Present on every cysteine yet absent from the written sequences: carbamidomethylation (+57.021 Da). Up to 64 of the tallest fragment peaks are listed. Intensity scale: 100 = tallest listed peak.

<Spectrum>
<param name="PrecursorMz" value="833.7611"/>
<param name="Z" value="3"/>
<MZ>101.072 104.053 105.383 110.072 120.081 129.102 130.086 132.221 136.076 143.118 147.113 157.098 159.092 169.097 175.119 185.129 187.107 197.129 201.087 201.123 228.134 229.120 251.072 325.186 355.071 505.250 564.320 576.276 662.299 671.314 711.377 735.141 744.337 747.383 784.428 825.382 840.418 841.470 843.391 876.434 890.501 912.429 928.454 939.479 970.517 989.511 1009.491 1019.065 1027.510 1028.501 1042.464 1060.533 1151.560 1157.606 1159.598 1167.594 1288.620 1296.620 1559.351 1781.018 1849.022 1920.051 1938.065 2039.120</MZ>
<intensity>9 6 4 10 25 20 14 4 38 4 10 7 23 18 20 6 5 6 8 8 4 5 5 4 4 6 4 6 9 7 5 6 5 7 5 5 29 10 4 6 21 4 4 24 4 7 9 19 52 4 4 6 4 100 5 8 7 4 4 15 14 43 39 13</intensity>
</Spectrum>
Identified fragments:
| m/z | ion |
|---|---|
| 147.11 | y1 |
| 747.38 | y7 |
| 876.43 | y8 |
| 989.51 | y9 |
| 1060.53 | y10 |
| 1157.61 | y11 |
| 1288.62 | y12 |
| 843.39 | b8 |
| 1027.51 | b10 |
| 129.10 | y1-H2O |
| 130.09 | y1-NH3 |
| 825.38 | b8-H2O |
| 1009.49 | b10-H2O |
| 101.07 | imm Q |
| 104.05 | imm M |
Assignment: ESAQAQEVLALAMPALEEATEAVK
Reliability: 90%
Molecular formula: C107H179N27O39S
Calculated mass: 2498.2574 Da
Precursor error: +1.6 ppm
Cleavages seen: 9 of 23
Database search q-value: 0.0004
From protein: Dynein heavy chain, putative (Tb04.5E12.710, Q580B5)
Position in protein: 3061-3084
Taxon: Trypanosoma brucei

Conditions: Material from Trypanosoma brucei was analysed. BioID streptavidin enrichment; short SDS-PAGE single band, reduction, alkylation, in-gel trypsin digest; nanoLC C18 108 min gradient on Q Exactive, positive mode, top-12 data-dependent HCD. Sample details: material: cells; time: bloodstream form. The digestion used trypsin. Spectrometer: Q Exactive. Fragment peaks have been charge-reduced to 1+ wherever their charge could be determined.